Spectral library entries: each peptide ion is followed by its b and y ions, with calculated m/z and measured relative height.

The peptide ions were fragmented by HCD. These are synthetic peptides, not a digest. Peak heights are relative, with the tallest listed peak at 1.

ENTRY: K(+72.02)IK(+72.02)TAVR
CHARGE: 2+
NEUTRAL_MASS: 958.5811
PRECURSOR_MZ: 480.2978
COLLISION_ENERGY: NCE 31
175.119  0.922 [y1]
274.187  0.086 [y2]
314.207  0.170 [b2]
323.698  0.051 [y5(2+)]
345.224  0.080 [y3]
380.240  0.027 [y6(2+)]
446.272  0.405 [y4]
514.324  0.110 [b3]
615.371  0.018 [b4]
646.388  1.000 [y5]
686.408  0.008 [b5]
759.472  0.289 [y6]
785.477  0.004 [b6]

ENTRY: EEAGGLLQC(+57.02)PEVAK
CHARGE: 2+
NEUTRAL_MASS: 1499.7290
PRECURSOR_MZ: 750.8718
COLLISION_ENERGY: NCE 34
147.113  0.849 [y1]
218.150  0.328 [y2]
259.092  0.528 [b2]
317.218  0.182 [y3]
543.314  0.715 [y5]
703.344  0.750 [y6]
831.403  0.438 [y7]
944.487  1.000 [y8]
1057.571  0.151 [y9]
1114.593  0.141 [y10]
1171.614  0.157 [y11]

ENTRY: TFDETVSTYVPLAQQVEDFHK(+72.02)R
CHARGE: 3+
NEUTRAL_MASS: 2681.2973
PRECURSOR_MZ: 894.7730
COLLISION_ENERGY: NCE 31
175.119  0.198 [y1]
249.123  0.251 [b2]
330.185  0.031 [y4(2+)]
364.150  0.416 [b3]
375.235  0.159 [y2]
387.698  0.009 [y5(2+)]
452.220  0.067 [y6(2+)]
493.193  0.142 [b4]
501.754  0.012 [y7(2+)]
512.294  0.200 [y3]
565.783  0.030 [y8(2+)]
594.241  0.073 [b5]
629.812  0.028 [y9(2+)]
659.362  0.194 [y4]
665.331  0.163 [y10(2+)]
693.309  0.060 [b6]
721.873  0.030 [y11(2+)]
770.399  1.000 [y12(2+)]
774.389  0.095 [y5]
819.934  0.272 [y13(2+)]
901.465  0.033 [y14(2+)]
903.432  0.196 [y6]
951.989  0.022 [y15(2+)]
995.505  0.148 [y16(2+)]
1002.500  0.178 [y7]
1044.452  0.007 [b9]
1045.039  0.018 [y17(2+)]
1095.563  0.035 [y18(2+)]
1130.559  0.187 [y8]
1143.520  0.015 [b10]
1160.084  0.017 [y19(2+)]
1217.598  0.037 [y20(2+)]
1258.617  0.157 [y9]
1329.655  0.118 [y10]
1353.657  0.006 [b12]
1424.694  0.003 [b13]
1442.739  0.052 [y11]
1539.791  0.700 [y12]
1552.753  0.005 [b14]
1638.860  0.017 [y13]
1801.923  0.024 [y14]
1990.003  0.007 [y16]

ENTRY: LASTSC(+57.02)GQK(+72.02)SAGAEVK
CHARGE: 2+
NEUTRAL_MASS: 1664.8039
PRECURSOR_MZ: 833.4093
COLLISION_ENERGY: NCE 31
147.113  0.355 [y1]
185.128  0.899 [b2]
246.181  0.458 [y2]
272.160  0.504 [b3]
373.208  0.191 [b4]
375.224  0.361 [y3]
446.261  0.163 [y4]
460.240  0.013 [b5]
495.267  0.133 [y9(2+)]
503.282  0.642 [y5]
523.777  0.016 [y10(2+)]
546.753  0.017 [b10(2+)]
574.320  0.439 [y6]
661.352  1.000 [y7]
677.292  0.043 [b7]
697.833  0.082 [y13(2+)]
861.468  0.715 [y8]
989.526  0.220 [y9]
1046.548  0.840 [y10]
1220.558  0.056 [b12]

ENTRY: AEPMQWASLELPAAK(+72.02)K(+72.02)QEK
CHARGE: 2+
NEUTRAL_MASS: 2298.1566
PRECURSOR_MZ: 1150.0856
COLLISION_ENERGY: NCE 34
147.113  0.110 [y1]
557.239  0.102 [b5]
604.330  0.264 [y4]
804.446  0.181 [y5]
875.483  0.104 [y6]
1014.471  0.136 [b9]
1043.573  1.000 [y8]
1156.657  0.348 [y9]
1285.700  0.235 [y10]
1398.784  0.146 [y11]
1485.816  0.260 [y12]
1556.853  0.117 [y13]
1742.932  0.116 [y14]